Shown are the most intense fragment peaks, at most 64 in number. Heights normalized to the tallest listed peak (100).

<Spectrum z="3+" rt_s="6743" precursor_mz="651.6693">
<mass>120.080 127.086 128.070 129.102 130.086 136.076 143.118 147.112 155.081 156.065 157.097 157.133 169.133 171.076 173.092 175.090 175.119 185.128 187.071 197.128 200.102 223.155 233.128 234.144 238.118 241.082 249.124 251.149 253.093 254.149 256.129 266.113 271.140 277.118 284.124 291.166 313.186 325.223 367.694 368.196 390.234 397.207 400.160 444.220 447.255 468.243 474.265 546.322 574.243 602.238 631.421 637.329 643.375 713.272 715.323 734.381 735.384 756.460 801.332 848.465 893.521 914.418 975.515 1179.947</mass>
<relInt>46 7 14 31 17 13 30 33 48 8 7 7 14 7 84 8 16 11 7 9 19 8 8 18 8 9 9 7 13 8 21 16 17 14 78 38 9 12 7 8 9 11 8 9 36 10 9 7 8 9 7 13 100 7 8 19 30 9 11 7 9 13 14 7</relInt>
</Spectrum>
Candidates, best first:
- (+26.02)-EQLAQAMFDHIPVGVGSK	highly likely
Calculated monoisotopic mass: 1951.9826 Da
Error: +1.8 ppm
Explained intensity: 58%
Bond coverage: 13 of 17
Protein's organism: Homo sapiens
Precursor neutral mass: 1951.986 Da
Order taken from the database: Q5-D9
Interpreted peaks: 120.080 [imm. F] | 128.070 [a1] | 129.102 [y1-H2O] | 130.086 [y1-NH3] | 147.112 [y1] | 156.065 [b1] | 157.097 [int(VG)] | 157.133 [int(LA-CO)] | 169.133 [int(PV-CO)] | 185.128 [int(LA)] | 197.128 [int(PV)] | 200.102 [int(AQ)] | 223.155 [int(HI-CO)] | 234.144 [y2] | 251.149 [int(HI)] | 253.093 [int(DH)] | 254.149 [int(PVG)] | 256.129 [a2] | 266.113 [b2-H2O] | 271.140 [int(AQA)] | 284.124 [b2] | 291.166 [y3] | 313.186 [y7-H2O^2] | 390.234 [y4] | 397.207 [b3] | 400.160 [int(FDH)] | 447.255 [y5] | 468.243 [b4] | 546.322 [y6] | 643.375 [y7] | 756.460 [y8] | 893.521 [y9]

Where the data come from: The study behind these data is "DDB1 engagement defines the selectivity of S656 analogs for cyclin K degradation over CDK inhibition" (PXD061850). The sample derives from Homo sapiens. The sample: strain: OCI-AML5; material: cells. Peptides were generated by digestion with trypsin. The measurements used Q Exactive HF as the mass spectrometer and HCD for fragmentation.